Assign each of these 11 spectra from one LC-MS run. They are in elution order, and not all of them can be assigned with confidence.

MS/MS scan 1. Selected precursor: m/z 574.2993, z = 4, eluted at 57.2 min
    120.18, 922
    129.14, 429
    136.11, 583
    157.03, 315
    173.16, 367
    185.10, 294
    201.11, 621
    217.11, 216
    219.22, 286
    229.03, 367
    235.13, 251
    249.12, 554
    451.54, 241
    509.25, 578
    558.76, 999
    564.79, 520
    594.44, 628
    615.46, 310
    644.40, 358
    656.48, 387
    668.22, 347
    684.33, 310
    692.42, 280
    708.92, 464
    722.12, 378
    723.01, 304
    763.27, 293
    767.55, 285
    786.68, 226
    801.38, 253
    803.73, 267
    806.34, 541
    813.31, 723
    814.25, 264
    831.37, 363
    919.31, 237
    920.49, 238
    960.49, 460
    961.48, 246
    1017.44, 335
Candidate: ERIEGVEFFAVN(deam)TDAQALRK
Assignment confidence: very likely
Next best: none found
Error: -0.9 ppm
Explained intensity: 46%
Marked peaks: {"558.76": "y10++", "120.18": "imm. F", "813.31": "b7", "594.44": "y11++", "509.25": "y9++", "806.34": "y14++", "960.49": "b8", "129.14": "y1-H2O", "668.22": "y12++", "1017.44": "y9", "615.46": "y5", "684.33": "b6", "814.25": "b7 isotope", "801.38": "y7", "961.48": "b8 isotope"}

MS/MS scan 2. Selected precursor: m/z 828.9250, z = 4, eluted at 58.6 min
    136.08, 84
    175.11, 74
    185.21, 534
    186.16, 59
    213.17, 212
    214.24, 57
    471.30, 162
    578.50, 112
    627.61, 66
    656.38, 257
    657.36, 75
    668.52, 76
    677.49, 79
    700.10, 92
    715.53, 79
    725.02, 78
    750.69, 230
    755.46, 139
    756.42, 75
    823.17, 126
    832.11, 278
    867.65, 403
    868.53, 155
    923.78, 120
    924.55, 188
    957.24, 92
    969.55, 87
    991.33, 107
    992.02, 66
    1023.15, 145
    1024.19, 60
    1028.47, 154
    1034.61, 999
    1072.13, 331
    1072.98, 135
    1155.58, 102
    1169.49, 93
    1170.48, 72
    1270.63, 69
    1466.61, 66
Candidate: VLEN(-nh3)AEGDRTTPSIIAYTQDGETLVGQPAKR
Assignment confidence: likely
Next best: none found
Marked peaks: {"1034.61": "y29+++", "185.21": "a2", "867.65": "y16++", "1072.13": "y30+++", "832.11": "y15++", "656.38": "y6", "750.69": "y14++", "213.17": "b2", "471.30": "y4", "868.53": "y8", "1028.47": "y29-H2O+++ or y29-NH3+++", "755.46": "y7", "823.17": "y15-H2O++", "923.78": "y17++", "578.50": "y11++", "991.33": "y28+++", "1155.58": "y11", "1169.49": "b11", "700.10": "y13++", "969.55": "y9", "136.08": "imm. Y", "715.53": "y20+++", "657.36": "y6 isotope", "756.42": "y7 isotope", "175.11": "y1", "1170.48": "b11 isotope", "1270.63": "y12", "1466.61": "b14"}

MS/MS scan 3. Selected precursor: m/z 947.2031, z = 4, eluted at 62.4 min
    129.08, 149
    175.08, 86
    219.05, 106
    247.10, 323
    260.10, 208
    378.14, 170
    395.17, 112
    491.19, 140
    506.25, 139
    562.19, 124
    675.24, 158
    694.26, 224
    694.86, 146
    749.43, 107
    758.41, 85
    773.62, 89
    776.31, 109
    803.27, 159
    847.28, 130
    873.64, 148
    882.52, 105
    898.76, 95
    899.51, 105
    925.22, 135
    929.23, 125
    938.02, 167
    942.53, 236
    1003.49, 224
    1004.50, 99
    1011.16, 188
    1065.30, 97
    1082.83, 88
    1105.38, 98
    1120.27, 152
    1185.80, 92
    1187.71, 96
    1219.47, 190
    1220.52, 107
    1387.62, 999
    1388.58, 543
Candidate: TTESQTHREM(ox)ASGLSMPVGFKN(deam)GTDGSLATAINAMR as its M+2 isotope
Assignment confidence: very likely
Next best: none found
Explained intensity: 27%
Marked peaks: {"1003.49": "b29+++", "1219.47": "y12", "1011.16": "y20++", "803.27": "b22+++", "675.24": "y6", "1120.27": "y22++", "491.19": "y4", "847.28": "y8", "776.31": "y7", "1220.52": "y12 isotope", "882.52": "b16++", "1082.83": "b20++", "175.08": "y1"}

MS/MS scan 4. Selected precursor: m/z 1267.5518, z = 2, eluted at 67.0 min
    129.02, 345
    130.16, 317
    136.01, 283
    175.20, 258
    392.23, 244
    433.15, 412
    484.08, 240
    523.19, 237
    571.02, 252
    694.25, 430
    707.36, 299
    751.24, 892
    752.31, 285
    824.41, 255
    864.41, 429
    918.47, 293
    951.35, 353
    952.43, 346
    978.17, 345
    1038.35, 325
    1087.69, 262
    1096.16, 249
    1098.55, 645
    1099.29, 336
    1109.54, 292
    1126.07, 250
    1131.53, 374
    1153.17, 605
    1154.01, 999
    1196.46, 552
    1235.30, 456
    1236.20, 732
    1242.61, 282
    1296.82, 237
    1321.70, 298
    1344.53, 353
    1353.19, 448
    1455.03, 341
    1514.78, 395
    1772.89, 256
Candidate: GSFGYSYGGGSGGGFSASSLGGGFGGGSR
Assignment confidence: very likely
Next best: none found
Error: -0.2 ppm
Explained intensity: 37%
Marked peaks: {"751.24": "y9", "1196.46": "y14", "694.25": "y8", "864.41": "y10", "433.15": "y5", "1514.78": "y18", "951.35": "y11", "1038.35": "y12", "1109.54": "y13", "752.31": "y9 isotope", "136.01": "imm. Y", "175.20": "y1", "1772.89": "y22", "571.02": "a6", "484.08": "a5"}

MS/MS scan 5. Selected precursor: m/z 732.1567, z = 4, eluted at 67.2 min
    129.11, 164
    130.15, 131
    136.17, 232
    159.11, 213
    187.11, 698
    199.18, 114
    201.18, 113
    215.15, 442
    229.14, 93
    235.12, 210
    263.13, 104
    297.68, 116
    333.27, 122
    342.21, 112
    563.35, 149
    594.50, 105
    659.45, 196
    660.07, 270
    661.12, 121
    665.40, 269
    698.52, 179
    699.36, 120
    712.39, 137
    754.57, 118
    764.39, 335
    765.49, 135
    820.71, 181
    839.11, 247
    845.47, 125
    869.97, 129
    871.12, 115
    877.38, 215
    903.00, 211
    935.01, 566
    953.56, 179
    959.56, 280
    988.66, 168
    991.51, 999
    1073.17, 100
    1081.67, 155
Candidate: RIPVQAVWAGW(ox)GHASENPKLPELLLK
Assignment confidence: long shot
Next best: RIPVQAVWAGWGHASENP(ox)KLPELLLK - long shot
The doubt is over which residue is modified.
Marked peaks (first sequence): {"187.11": "y3++", "764.39": "b7", "665.40": "b6", "159.11": "imm. W", "659.45": "y18+++", "953.56": "y8", "988.66": "y18++", "129.11": "a1 or y1-H2O", "1081.67": "y19++", "712.39": "y6", "765.49": "b7 isotope", "333.27": "b6++", "754.57": "y20+++", "297.68": "b5++", "594.50": "b5"}

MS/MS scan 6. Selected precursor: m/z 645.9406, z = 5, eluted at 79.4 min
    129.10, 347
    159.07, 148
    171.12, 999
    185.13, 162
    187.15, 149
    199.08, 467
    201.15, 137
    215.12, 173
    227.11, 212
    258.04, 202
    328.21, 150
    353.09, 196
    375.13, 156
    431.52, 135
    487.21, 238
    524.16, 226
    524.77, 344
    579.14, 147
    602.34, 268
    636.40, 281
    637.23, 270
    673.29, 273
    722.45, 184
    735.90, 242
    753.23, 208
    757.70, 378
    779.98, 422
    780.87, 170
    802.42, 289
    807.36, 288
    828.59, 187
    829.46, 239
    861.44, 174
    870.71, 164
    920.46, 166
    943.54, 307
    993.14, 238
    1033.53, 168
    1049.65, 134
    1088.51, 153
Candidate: VVSGGTDN(deam)HLFLVDLVDKNLTGKEADAALGR
Assignment confidence: likely
Next best: none found
Marked peaks: {"171.12": "a2", "199.08": "b2", "779.98": "y15++", "943.54": "y18++", "802.42": "y8", "673.29": "y7", "602.34": "y6", "829.46": "y16++", "487.21": "y5", "993.14": "y19++", "258.04": "a3", "722.45": "y14++", "215.12": "y2-NH3", "1088.51": "y11", "1049.65": "y20++"}

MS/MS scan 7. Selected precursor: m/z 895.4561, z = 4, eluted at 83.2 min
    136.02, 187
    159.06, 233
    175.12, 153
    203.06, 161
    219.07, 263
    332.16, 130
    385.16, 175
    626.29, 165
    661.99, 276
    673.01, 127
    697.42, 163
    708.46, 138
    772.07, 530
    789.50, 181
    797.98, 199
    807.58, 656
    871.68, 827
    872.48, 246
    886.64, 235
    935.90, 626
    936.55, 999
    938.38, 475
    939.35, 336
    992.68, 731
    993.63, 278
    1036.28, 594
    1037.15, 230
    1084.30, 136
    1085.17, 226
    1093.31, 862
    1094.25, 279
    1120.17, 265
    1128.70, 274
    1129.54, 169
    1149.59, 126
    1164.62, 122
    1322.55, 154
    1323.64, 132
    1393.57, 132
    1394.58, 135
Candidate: MAEIGEHVAPSEAANSLEQAQAAAERLGYPVLVR as its M+1 isotope
Assignment confidence: likely
Next best: none found
Marked peaks: {"1093.31": "y20++", "871.68": "y16++", "992.68": "y18++", "807.58": "y15++", "935.90": "y17++", "1036.28": "y19++", "772.07": "y14++", "938.38": "b9", "939.35": "b9 isotope", "661.99": "b13++ or y18+++", "1128.70": "y21++", "797.98": "b16++", "136.02": "imm. Y", "385.16": "b7++", "626.29": "b12++", "697.42": "b14++", "203.06": "b2", "1322.55": "b13", "175.12": "y1", "1084.30": "y20-H2O++", "1394.58": "b14 isotope", "1323.64": "b13 isotope", "1393.57": "b14", "332.16": "b3", "1164.62": "y22++"}

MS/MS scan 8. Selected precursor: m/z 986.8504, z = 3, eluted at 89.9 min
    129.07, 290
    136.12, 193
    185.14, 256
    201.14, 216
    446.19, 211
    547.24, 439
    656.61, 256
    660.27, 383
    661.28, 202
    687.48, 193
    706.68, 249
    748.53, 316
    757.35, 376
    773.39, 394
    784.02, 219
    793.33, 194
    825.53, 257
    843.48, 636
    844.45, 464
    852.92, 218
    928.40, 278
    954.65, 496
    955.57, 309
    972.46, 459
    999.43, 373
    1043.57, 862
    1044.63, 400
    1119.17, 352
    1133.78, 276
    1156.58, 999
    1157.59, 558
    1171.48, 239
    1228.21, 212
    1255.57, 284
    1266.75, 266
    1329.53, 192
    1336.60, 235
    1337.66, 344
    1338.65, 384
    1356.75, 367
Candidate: EVASK(ac)ANDAAGDGTTTATVLAQAIITEGLK
Assignment confidence: likely
Next best: none found
Marked peaks: {"1156.58": "y11", "1043.57": "y10", "843.48": "b18-H2O++", "1157.59": "y11 isotope", "844.45": "y8", "972.46": "y9", "547.24": "y5", "1044.63": "y10 isotope", "773.39": "y7", "660.27": "y6", "757.35": "b16-H2O++", "999.43": "b10", "1356.75": "y13", "129.07": "y1-H2O", "1255.57": "y12", "928.40": "b9", "706.68": "b15-H2O++", "1171.48": "b12", "201.14": "a2", "446.19": "y4", "661.28": "y6 isotope", "793.33": "b17-NH3++ or b17-H2O++", "1329.53": "b14"}

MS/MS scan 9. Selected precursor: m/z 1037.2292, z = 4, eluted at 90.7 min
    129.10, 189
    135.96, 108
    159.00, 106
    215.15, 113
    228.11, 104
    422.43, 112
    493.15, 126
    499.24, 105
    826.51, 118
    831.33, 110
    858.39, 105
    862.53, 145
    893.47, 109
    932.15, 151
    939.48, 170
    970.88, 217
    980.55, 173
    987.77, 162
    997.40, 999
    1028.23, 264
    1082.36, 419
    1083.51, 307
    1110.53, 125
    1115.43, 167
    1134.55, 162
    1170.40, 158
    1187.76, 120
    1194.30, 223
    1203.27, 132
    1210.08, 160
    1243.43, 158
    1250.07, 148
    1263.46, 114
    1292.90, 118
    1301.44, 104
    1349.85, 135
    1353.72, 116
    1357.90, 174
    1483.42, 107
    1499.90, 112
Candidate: IGEVHDGAATM(ox)DWMEQEQERGITITSAATTAFWSGMAK as its M+3 isotope
Assignment confidence: toss-up
Next best: IGEVHDGAATMDWM(ox)EQEQERGITITSAATTAFWSGMAK as its M+3 isotope - long shot; IGEVHDGAATMDW(ox)MEQEQERGITITSAATTAFWSGMAK as its M+3 isotope - long shot
The doubt is over which residue is modified.
Marked peaks (first sequence): {"1082.36": "y10-NH3", "1083.51": "y10-NH3 isotope", "1194.30": "b21++", "129.10": "y1-H2O", "1357.90": "b24++", "980.55": "y9-H2O", "939.48": "b25+++", "1170.40": "y11", "1203.27": "y33+++", "493.15": "y5", "826.51": "y7", "159.00": "imm. W", "1301.44": "b23++"}

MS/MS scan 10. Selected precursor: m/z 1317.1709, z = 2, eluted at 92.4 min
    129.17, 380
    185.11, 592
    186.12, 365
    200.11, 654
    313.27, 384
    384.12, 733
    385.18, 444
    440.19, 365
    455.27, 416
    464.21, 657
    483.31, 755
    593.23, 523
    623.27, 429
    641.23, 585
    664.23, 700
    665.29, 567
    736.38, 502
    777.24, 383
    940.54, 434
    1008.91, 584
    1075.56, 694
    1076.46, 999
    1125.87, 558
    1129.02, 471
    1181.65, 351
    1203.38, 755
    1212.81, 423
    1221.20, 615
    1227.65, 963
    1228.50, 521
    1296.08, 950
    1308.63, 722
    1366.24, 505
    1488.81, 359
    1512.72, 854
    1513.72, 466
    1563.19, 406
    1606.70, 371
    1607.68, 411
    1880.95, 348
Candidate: AIAQVGTISAN(deam)SDETVGKLIAEAMDK
Assignment confidence: likely
Next best: none found
Marked peaks: {"483.31": "b5", "384.12": "b4", "1308.63": "p-H2O++", "664.23": "y6", "1075.56": "y10", "464.21": "y4", "185.11": "b2", "641.23": "b7", "1125.87": "y22++", "593.23": "y5", "736.38": "b8-H2O", "940.54": "y18++", "623.27": "b7-H2O", "455.27": "a5", "1607.68": "y15 isotope", "777.24": "y7", "129.17": "y1-H2O", "1606.70": "y15"}

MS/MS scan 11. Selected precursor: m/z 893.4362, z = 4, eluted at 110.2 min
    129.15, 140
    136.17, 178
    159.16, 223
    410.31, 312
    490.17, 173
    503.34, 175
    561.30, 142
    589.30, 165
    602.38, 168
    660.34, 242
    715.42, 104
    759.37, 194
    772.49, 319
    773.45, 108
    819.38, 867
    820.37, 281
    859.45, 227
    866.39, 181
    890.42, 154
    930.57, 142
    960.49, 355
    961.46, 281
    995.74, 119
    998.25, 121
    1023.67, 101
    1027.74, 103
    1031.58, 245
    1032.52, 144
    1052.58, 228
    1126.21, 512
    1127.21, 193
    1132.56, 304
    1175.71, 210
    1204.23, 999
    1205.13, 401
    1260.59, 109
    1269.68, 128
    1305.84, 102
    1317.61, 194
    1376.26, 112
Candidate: EIIDSRGNPTVEAEVHLEGGFVGMAAAPSGASTGSR as its M+1 isotope
Assignment confidence: toss-up
Next best: none found
Marked peaks: {"1204.23": "b23++", "819.38": "y9", "1126.21": "b21++", "410.31": "y9++", "1132.56": "b35+++", "820.37": "y9 isotope", "660.34": "y15++", "1052.58": "b20++", "1175.71": "b22++", "490.17": "y5-NH3", "890.42": "y10", "561.30": "y6-NH3", "1269.68": "b24++", "998.25": "b30+++", "995.74": "b18++", "1376.26": "b27++", "1260.59": "b24-H2O++"}

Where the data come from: The peptides come from proteins digested with trypsin. The instrument was Orbitrap Fusion, and the fragmentation method was HCD. Fragment masses are of low resolution, good to about 0.5 m/z.